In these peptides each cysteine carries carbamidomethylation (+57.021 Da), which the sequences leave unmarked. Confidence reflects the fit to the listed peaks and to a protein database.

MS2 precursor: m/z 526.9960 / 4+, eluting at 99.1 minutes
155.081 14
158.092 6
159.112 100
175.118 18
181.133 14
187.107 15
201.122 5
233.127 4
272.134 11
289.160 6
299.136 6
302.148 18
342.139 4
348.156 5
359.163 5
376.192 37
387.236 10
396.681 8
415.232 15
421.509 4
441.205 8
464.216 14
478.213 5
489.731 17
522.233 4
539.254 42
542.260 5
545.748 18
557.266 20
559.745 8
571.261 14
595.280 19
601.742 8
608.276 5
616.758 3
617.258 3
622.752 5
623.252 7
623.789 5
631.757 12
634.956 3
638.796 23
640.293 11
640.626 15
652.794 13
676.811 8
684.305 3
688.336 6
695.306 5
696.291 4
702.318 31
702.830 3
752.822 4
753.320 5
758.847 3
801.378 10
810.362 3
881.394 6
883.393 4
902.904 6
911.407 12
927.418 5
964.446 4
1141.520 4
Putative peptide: SVPGFLIEPYYVYYSNR with a calcium ion in place of two protons (+37.947 Da) (unlocalised)
How sure: 0.90
Protein's organism: Nitrospira moscoviensis
Labelled peaks: 159.112 [a(2)] | 539.254 [y(4)] | 376.192 [y(3)] | 702.318 [y(5)] | 175.118 [y(1)] | 302.148 [int(PGF)] | 187.107 [b(2)] | 415.232 [int(PGFL)] | 155.081 [int(PG)] | 911.407 [y(14) 2+] | 272.134 [y(2)-NH3] | 801.378 [y(6)] | 158.092 [y(1)-NH3] | 289.160 [y(2)] | 359.163 [y(3)-NH3] | 695.306 [int(PGFLIE(ca))] | 753.320 [y(11) 2+ iso1] | 1141.520 [b(10)] | 964.446 [y(7)] | 752.822 [y(11) 2+] | 522.233 [y(4)-NH3] | 684.305 [y(5)-H2O]

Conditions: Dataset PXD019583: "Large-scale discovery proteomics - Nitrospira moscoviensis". Species of origin: Nitrospira moscoviensis. Sample details: run type: fraction series; strain: M-1; genome: NZ_CP011801.1; material: cells; medium: NOB mineral salts medium with nitrite; setting: membrane bioreactor, steady state; extract: soluble protein fraction, high pH reversed-phase fractionated; fraction: high pH fraction 6. The enzyme used for digestion was trypsin. Instrument for these spectra: Q Exactive.